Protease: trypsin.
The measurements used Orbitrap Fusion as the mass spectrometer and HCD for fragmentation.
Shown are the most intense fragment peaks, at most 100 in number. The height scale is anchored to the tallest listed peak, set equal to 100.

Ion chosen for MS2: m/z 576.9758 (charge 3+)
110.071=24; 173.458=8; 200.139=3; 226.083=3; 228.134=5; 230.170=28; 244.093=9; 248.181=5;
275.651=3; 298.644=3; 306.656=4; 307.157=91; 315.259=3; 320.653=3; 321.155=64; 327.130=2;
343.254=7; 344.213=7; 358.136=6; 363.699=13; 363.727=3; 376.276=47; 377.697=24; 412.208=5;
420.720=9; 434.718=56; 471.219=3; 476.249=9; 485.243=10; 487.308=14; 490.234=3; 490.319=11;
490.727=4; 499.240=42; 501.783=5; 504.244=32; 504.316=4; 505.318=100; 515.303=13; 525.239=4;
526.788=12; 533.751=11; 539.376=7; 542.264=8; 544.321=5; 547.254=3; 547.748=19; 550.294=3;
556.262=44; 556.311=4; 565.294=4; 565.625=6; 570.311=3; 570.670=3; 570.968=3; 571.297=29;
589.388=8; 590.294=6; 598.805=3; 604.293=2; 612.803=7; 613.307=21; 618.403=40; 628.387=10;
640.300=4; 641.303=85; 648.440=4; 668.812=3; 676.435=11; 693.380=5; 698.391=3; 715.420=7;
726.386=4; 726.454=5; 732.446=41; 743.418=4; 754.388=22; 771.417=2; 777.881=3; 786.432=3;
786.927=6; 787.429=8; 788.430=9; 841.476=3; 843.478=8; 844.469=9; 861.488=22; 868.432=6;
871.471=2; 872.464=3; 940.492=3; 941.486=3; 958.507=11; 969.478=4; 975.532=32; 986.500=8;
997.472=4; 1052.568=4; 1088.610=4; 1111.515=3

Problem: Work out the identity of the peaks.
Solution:
| m/z | ion |
|---|---|
| 505.318 | y2 |
| 641.303 | b3 |
| 321.155 | b3++ |
| 434.718 | b5++ |
| 376.276 | y1 |
| 556.262 | b7++ |
| 499.240 | b6++ |
| 732.446 | y4 |
| 618.403 | y3 |
| 975.532 | y6 |
| 504.244 | b2 |
| 571.297 | parent-NH3+++ |
| 230.170 | tag ion |
| 110.071 | Imm-H |
| 377.697 | b4++ |
| 861.488 | y5 |
| 754.388 | b4 |
| 613.307 | a3 |
| 547.748 | b7-NH3++ |
| 487.308 | y2-H2O |
| 958.507 | y6-NH3 |
| 244.093 | int NE |
| 844.469 | y5-NH3 |
| 476.249 | a2 |
| 843.478 | y5-H2O |
| 715.420 | y4-NH3 |
| 612.803 | b8++ |
| 344.213 | b1 |
| 868.432 | b5 |
| 358.136 | int NEN |
| 228.134 | int LN |
| 490.727 | b6-NH3++ |
| 997.472 | b6 |
| 1088.610 | y7 |
| 969.478 | a6 |
| 200.139 | int LN-CO |
| 1111.515 | b7 |
| 226.083 | int NE-H2O |
| 570.968 | parent-H2O+++ |
| 471.219 | int LNEN |
| 668.812 | b9-NH3++ |
| 490.234 | b6-H2O++ |
| 547.254 | b7-H2O++ |
| 604.293 | b8-NH3++ |

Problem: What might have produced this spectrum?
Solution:
1. [+229.1629]-NC[+57.0215]HLNENIEK[+229.1629] (very high)
Apparently also in the isolation window: [+229.1629]-IPVHPNDHVNK[+229.1629] (3+), giving y2 490.319, b3 539.376, y3 589.388, b4 676.435, y5 841.476, y7 1052.568